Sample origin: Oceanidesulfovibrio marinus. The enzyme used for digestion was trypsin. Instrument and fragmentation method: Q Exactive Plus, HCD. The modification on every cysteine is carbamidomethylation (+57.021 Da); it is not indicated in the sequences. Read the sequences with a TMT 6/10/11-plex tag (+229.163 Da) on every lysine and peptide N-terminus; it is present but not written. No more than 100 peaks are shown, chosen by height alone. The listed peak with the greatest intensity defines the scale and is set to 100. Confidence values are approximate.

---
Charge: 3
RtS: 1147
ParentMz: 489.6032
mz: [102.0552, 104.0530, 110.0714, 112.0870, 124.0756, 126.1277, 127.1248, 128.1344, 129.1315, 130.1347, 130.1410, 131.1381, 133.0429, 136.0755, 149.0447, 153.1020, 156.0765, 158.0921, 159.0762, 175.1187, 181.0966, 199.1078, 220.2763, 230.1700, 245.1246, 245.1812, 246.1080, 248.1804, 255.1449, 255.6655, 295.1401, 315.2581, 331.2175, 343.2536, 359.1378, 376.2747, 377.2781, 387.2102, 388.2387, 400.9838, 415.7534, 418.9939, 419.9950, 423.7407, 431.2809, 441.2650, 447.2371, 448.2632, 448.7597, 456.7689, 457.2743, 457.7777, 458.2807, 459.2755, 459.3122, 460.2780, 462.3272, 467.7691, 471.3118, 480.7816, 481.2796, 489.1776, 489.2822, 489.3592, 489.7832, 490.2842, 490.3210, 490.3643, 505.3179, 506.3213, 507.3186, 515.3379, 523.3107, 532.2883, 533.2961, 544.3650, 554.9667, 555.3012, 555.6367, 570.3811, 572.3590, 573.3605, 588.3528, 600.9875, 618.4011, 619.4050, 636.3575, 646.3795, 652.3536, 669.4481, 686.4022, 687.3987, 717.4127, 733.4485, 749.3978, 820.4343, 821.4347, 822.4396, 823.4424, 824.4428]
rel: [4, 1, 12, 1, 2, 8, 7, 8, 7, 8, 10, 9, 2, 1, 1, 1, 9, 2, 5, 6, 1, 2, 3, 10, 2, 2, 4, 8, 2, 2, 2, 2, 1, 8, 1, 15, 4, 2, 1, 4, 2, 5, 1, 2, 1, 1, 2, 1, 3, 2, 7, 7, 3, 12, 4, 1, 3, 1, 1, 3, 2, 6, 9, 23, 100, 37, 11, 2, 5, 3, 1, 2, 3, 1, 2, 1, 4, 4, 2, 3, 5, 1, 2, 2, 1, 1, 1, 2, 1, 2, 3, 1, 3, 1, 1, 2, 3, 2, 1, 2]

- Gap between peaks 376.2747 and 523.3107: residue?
  The spacing comes out at 147.0360. That corresponds to methionine (M) with oxidation, residue mass 147.0354.

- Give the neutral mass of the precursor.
  Neutral mass: 1465.788 Da; formula: (m/z − 1.00728) × 3.

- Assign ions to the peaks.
  - 376.2747: y1
- 523.3107: y2
- 652.3536: y3
- 388.2387: b2
- 459.2755: b3
- 572.3590: b4
- 686.4022: b5
- 459.3122: y2-CH4SO
- 588.3528: y3-CH4SO
- 441.2650: b3-H2O
- 431.2809: a3
- 544.3650: a4
- 102.0552: E immonium
- 104.0530: M immonium
- 230.1700: intact tag
- 126.1277: reporter
- 127.1248: reporter
- 128.1344: reporter
- 129.1315: reporter
- 130.1347: reporter
- 130.1410: reporter
- 131.1381: reporter
- 377.2781: y1 isotope
- 460.2780: b3 isotope
- 573.3605: b4 isotope

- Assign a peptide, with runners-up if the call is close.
  - ASAINEEM(ox)K (99%)

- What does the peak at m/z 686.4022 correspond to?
  At m/z 686.4022 the ion is b5, which denotes the first 5 residues (ASAIN), charge 1+.

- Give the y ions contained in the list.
  y1, y2 and y3.

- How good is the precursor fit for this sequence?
  The calculated m/z equals 489.6024; accordingly, the error equals +1.7 ppm.

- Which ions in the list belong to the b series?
  b2, b3, b4 and b5.